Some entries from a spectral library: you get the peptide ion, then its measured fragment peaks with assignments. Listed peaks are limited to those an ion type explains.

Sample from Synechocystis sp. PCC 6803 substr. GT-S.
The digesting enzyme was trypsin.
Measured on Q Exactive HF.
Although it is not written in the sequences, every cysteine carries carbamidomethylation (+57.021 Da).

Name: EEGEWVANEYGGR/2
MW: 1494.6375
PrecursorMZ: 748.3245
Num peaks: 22
159.092 287 immonium W
175.118 83 y1+
187.072 281 internal EG
231.096 66 a2+
241.081 64 b2-H2O+
244.090 36 internal NE
259.093 70 b2+
289.161 74 y3+
298.103 50 b3-H2O+
316.115 39 b3+
373.148 64 internal GEW
427.145 171 b4-H2O+
445.154 73 b4+
452.221 187 y4+
581.266 50 y5+
613.224 186 b5-H2O+
631.237 67 b5+
695.310 256 y6+
766.347 999 y7+
865.414 563 y8+
1051.495 429 y9+
1237.548 63 y11+
Confidence in the match: very strong, 99%

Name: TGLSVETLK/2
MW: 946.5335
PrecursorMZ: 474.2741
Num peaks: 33
72.081 31 immonium V
74.060 426 a1+
84.045 52 immonium E-H2O
84.081 36 immonium K-NH3
86.097 999 immonium L/I
129.102 37 y1-H2O+
130.086 31 y1-NH3+
131.081 150 a2+
143.118 58 internal GL-CO
147.112 82 y1+
159.076 379 b2+
159.113 11 internal SV-CO
171.113 26 internal GL
173.128 24 internal LS-CO
183.113 31 internal LS-H2O
187.108 15 internal SV
201.123 60 internal LS
254.150 27 b3-H2O+
260.197 42 y2+
272.159 85 b3+
341.181 30 b4-H2O+
361.245 83 y3+
395.237 36 y7++
414.744 30 y8-H2O++
417.197 34 internal SVET
465.266 50 parent-H2O++
472.278 27 y4-H2O+
490.287 115 y4+
589.355 155 y5+
658.374 15 y6-H2O+
676.386 715 y6+
789.471 198 y7+
846.490 186 y8+
Confidence in the match: very strong, 99%

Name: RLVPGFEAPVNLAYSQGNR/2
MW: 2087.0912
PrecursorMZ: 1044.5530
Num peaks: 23
157.108 26 y1-H2O+
175.118 173 y1+
253.165 27 b2-NH3+
341.267 31 a3+
346.180 26 y3+
369.261 152 b3+
544.248 27 y5-NH3+
799.447 251 b7+
860.419 33 y16++
870.483 79 b8+
1035.545 191 parent-H2O++
1036.042 999 parent-NH3++
1066.601 21 b10+
1180.653 27 b11+
1218.627 89 y11+
1289.664 222 y12+
1293.725 27 b12+
1364.766 63 b13+
1527.831 63 b14+
1719.850 138 y16+
1818.893 25 y17+
1913.981 73 b18+
1931.989 35 y18+
Confidence in the match: very strong, 99%

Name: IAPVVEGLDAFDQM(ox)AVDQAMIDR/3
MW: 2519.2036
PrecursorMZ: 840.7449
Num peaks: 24
120.081 216 immonium F
157.134 119 a2+
175.119 343 y1+
185.128 119 b2+
282.181 100 b3+
290.145 252 y2+
296.196 167 internal PVV
328.186 253 internal VVE
381.249 82 b4+
403.229 191 y3+
425.238 126 internal PVVE
449.166 66 internal DAFD
480.318 113 b5+
482.261 68 internal PVVEG
534.270 252 y4+
605.309 258 y5+
609.360 84 b6+
733.366 240 y6+
779.459 75 b8+
848.396 999 y7+
947.460 401 y8+
1018.498 464 y9+
1165.536 145 y10+
1408.617 83 y12+
Confidence in the match: very strong, 99%